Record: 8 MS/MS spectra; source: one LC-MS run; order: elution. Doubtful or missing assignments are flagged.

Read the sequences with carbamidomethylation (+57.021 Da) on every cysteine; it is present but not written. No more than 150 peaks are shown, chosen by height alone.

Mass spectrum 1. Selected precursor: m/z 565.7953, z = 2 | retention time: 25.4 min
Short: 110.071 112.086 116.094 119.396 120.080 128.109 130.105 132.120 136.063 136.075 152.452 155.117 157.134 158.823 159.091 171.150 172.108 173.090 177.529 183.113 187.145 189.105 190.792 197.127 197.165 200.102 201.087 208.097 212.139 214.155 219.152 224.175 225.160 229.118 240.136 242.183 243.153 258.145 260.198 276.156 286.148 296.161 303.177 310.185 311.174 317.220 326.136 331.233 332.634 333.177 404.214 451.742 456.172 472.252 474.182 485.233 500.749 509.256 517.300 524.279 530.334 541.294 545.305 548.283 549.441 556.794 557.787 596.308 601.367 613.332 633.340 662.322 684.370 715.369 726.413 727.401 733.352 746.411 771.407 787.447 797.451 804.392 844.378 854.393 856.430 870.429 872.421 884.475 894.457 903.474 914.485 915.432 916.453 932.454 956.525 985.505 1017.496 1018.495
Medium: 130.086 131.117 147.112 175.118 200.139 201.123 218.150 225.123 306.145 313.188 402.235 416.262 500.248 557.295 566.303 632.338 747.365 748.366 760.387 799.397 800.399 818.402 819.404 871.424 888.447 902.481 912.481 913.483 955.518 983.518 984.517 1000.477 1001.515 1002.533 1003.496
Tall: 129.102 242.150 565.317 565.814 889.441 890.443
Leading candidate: LQAAN[+0.9840]SELQR (almost certain)
PTMs: deamidation on N5; Molecular formula: C46H79N15O18; Theoretical neutral mass: 1129.5728 Da; Precursor error: +2.9 ppm; Bonds covered: 9 of 9
Explained peaks: 889.441: y8, 890.443: y8 iso1, 242.150: b2, 818.402: y7, 632.338: y5, 747.365: y6, 225.123: b2-NH3, 500.248: y9-H2O²⁺, 1000.477: y9-NH3, 175.118: y1, 313.188: b3, 871.424: y8-H2O, 819.404: y7 iso1, 748.366: y6 iso1, 416.262: y3, 557.295: precursor-H2O²⁺ iso1, 556.794: precursor-H2O²⁺, 1017.496: y9, 872.421: y8-H2O iso1, 200.102: int(QA), 303.177: y2, 214.155: a2, 633.340: y5 iso1, 509.256: y9²⁺, 286.148: y2-NH3, 1018.495: y9 iso1, 545.305: y4, 500.749: y9-H2O²⁺ iso1, 296.161: b3-NH3, 243.153: b2 iso1, 112.086: immonium R-NH3, 172.108: int(QA-CO)

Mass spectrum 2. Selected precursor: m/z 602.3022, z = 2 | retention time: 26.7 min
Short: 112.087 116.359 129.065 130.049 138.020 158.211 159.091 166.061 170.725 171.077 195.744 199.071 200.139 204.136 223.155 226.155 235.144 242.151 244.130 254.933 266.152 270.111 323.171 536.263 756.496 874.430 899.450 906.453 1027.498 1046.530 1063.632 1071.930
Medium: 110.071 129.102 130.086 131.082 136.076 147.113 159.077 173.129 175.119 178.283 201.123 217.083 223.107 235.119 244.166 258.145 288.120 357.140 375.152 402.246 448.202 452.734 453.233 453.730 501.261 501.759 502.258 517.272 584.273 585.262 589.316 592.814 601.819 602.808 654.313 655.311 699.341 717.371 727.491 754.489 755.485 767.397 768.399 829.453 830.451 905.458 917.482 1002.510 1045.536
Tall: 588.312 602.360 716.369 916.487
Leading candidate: SAESLQAN[+0.9840]VQR (almost certain)
PTMs: deamidation on N8; Molecular formula: C48H82N16O20; Theoretical neutral mass: 1202.5891 Da; Precursor error: +0.6 ppm; Bonds covered: 8 of 10
Explained peaks: 716.369: y6, 916.487: y8, 588.312: y5, 159.077: b2, 829.453: y7, 175.119: y1, 131.082: a2, 1045.536: y9, 517.272: y4, 288.120: b3, 717.371: y6 iso1, 173.129: int(SL-CO), 402.246: y3, 589.316: y5 iso1, 699.341: y6-NH3, 201.123: int(SL), 357.140: b4-H2O, 217.083: int(ES), 830.451: y7 iso1, 375.152: b4, 270.111: b3-H2O, 199.071: int(ES-H2O), 242.151: int(LQ), 112.087: immonium R-NH3

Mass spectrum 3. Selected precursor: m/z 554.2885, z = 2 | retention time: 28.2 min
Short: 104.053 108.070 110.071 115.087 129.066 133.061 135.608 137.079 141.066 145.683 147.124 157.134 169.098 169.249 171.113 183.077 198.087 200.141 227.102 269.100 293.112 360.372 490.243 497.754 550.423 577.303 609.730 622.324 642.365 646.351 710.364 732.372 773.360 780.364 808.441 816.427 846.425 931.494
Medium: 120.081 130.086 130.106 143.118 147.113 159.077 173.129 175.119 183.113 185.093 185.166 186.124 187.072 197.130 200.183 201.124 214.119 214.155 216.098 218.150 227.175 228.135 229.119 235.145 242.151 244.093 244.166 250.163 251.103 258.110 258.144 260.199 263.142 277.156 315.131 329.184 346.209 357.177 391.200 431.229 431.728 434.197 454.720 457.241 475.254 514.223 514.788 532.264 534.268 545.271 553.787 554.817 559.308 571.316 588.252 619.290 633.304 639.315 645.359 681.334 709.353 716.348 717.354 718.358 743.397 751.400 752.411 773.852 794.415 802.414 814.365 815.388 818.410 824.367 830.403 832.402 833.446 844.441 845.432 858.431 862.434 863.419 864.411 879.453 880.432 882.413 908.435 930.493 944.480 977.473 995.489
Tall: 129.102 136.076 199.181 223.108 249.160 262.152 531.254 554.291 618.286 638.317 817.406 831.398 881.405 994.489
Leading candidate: IN[+0.9840]QLYEQAK (almost certain)
PTMs: deamidation on N2; Molecular formula: C49H78N12O17; Theoretical neutral mass: 1106.5608 Da; Precursor error: +1.5 ppm; Bonds covered: 8 of 8
Explained peaks: 136.076: immonium Y, 129.102: y1-H2O, 994.489: y8, 638.317: y5, 554.291: precursor²⁺, 147.113: y1, 751.400: y6, 995.489: y8 iso1, 201.124: a2, 862.434: y7-NH3, 357.177: b3, 879.453: y7, 475.254: y4, 431.229: y7-H2O²⁺, 229.119: b2, 639.315: y5 iso1, 346.209: y3, 130.086: y1-NH3, 218.150: y2, 329.184: a3, 977.473: y8-NH3, 457.241: y4-H2O, 431.728: y7-H2O²⁺ iso1, 130.106: y1-H2O iso1, 497.754: y8²⁺, 137.079: immonium Y iso1, 200.141: y2-H2O

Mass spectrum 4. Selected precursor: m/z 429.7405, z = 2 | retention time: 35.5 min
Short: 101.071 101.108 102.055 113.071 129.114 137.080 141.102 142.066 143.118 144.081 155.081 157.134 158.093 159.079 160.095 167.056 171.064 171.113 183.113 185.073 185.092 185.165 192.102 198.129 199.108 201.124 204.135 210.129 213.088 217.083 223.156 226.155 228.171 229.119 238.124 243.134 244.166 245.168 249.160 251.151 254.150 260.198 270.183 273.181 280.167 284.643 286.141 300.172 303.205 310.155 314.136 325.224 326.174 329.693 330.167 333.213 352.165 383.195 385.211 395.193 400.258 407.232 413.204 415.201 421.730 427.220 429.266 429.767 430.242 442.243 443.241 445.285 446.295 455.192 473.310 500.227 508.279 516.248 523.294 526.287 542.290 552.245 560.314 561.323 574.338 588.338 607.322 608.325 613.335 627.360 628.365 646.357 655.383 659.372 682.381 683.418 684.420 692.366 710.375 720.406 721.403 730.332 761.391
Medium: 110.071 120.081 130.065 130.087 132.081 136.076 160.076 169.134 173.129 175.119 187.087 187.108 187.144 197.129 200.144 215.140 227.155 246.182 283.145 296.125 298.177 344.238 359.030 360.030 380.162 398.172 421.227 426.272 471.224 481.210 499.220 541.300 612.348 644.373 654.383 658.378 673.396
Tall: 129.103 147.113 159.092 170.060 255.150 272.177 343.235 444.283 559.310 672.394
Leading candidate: WLN[+0.9840]TPVK (almost certain)
PTMs: deamidation on N3; Molecular formula: C41H63N9O11; Theoretical neutral mass: 857.4647 Da; Precursor error: +2.0 ppm; Bonds covered: 6 of 6
Explained peaks: 159.092: immonium W, 343.235: y3, 672.394: y6, 147.113: y1, 444.283: y4, 559.310: y5, 129.103: y1-H2O, 272.177: a2, 130.087: y1-NH3, 197.129: int(PV), 169.134: int(PV-CO), 499.220: b4-NH3, 421.227: precursor-NH3²⁺, 246.182: y2, 541.300: y5-H2O, 673.396: y6 iso1, 654.383: y6-H2O, 296.125: int(N[+0.9840]TP-H2O), 426.272: y4-H2O, 298.177: int(TPV), 344.238: y3 iso1, 398.172: b3-NH3, 229.119: int(LN[+0.9840]), 445.285: y4 iso1, 413.204: int(N[+0.9840]TPV), 560.314: y5 iso1, 201.124: int(LN[+0.9840]-CO), 199.108: int(TP), 314.136: int(N[+0.9840]TP), 171.113: int(TP-CO), 330.167: int(LN[+0.9840]T), 325.224: y3-H2O, 160.095: immonium W iso1, 217.083: int(N[+0.9840]T), 561.323: y5 iso2, 300.172: b2, 427.220: int(LN[+0.9840]TP), 421.730: precursor-NH3²⁺ iso1, 280.167: int(TPV-H2O), 273.181: a2 iso1, 228.171: y2-H2O, 516.248: b4, 101.108: immonium K, 500.227: b4-NH3 iso1, 415.201: b3, 655.383: y6-H2O iso1

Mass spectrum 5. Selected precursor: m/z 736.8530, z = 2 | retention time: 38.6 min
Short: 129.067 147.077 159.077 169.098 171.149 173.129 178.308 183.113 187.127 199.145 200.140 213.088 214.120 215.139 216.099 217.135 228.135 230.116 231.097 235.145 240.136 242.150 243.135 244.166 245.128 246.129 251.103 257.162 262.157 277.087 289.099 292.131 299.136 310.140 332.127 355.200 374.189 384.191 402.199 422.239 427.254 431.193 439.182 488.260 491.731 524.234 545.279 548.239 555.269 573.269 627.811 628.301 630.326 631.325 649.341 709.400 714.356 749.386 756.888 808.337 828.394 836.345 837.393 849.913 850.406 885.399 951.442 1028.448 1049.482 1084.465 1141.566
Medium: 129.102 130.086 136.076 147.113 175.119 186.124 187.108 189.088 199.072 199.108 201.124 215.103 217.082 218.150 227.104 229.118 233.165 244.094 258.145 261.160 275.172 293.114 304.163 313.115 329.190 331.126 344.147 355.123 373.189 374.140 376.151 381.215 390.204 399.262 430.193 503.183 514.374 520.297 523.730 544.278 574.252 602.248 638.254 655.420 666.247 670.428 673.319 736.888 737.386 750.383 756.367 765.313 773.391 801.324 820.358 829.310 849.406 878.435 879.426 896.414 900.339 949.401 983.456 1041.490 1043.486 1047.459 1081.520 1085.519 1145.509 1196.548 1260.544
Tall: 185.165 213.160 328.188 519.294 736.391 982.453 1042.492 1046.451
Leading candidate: unassigned

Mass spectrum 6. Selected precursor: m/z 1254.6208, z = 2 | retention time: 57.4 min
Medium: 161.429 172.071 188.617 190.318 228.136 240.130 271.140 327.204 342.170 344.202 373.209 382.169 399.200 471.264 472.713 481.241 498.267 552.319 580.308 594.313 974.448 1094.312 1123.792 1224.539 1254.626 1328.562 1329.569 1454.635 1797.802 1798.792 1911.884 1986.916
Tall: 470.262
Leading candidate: GNVQVVLPFVTESYSSSQDPPEK picked at isotope +1 (highly likely)
PTMs: none; Molecular formula: C111H171N27O39; Theoretical neutral mass: 2506.2227 Da; Bonds covered: 9 of 22
Explained peaks: 470.262: y4, 271.140: b3, 481.241: b5-NH3, 580.308: b6-NH3, 471.264: y4 iso1, 399.200: b4, 228.136: int(VQ), 1454.635: y13, 172.071: b2, 373.209: y3, 1224.539: y11, 498.267: b5, 974.448: y9, 327.204: int(VQV), 382.169: b4-NH3

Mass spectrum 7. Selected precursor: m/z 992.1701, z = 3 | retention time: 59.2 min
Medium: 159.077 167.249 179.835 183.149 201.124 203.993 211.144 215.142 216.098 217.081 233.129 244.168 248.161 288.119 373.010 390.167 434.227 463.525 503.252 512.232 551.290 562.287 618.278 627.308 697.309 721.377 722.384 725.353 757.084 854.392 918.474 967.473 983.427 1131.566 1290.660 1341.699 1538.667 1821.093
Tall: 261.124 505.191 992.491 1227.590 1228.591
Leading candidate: IPYENVYKPGTDQKLPYIEYQGETK picked at isotope +1 (about even) or IPYEN[+0.9840]VYKPGTDQKLPYIEYQGETK (less likely)
Either deamidation, or the instrument picked a heavier isotope.
Explained peaks for the first candidate: 1227.590: y10, 1228.591: y10 iso1, 725.353: y6, 967.473: y8, 288.119: int(GET), 390.167: int(PYE), 211.144: b2, 627.308: int(PGTDQK), 183.149: a2, 562.287: y5, 434.227: y4, 503.252: b4, 854.392: y7, 248.161: y2, 1290.660: b22-NH3²⁺

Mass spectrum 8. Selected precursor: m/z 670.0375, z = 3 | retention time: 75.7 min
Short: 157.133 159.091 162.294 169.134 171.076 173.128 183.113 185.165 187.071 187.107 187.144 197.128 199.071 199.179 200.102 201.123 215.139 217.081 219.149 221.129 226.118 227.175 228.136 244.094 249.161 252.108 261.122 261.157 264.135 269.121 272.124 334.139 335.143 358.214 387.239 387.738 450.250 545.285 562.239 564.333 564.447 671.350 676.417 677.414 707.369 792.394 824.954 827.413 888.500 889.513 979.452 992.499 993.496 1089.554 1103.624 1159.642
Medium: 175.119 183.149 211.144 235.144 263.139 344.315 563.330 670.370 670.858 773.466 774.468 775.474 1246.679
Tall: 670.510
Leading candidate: ADFTPIFLSEIPLLFQR picked at isotope +1 (almost certain)
PTMs: none; Molecular formula: C97H147N21O25; Theoretical neutral mass: 2006.0877 Da; Bonds covered: 9 of 16
Explained peaks: 774.468: y6 iso1, 773.466: y6, 775.474: y6 iso2, 175.119: y1, 563.330: y4, 992.499: b9, 450.250: y3, 387.738: y6²⁺ iso1, 387.239: y6²⁺, 564.333: y4 iso1, 676.417: y5, 677.414: y5 iso1, 993.496: b9 iso1, 358.214: int(PIF), 334.139: b3, 187.071: b2, 792.394: b7

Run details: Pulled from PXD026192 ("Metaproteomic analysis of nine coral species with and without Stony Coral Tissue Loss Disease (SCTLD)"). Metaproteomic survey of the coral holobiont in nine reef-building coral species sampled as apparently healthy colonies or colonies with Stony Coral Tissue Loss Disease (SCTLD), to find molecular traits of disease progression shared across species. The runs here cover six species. Sample details: organism: Pseudodiploria clivosa; material: coral nubbin (tissue with skeleton). The proteins had been digested by trypsin. The instrument was Orbitrap Fusion Lumos.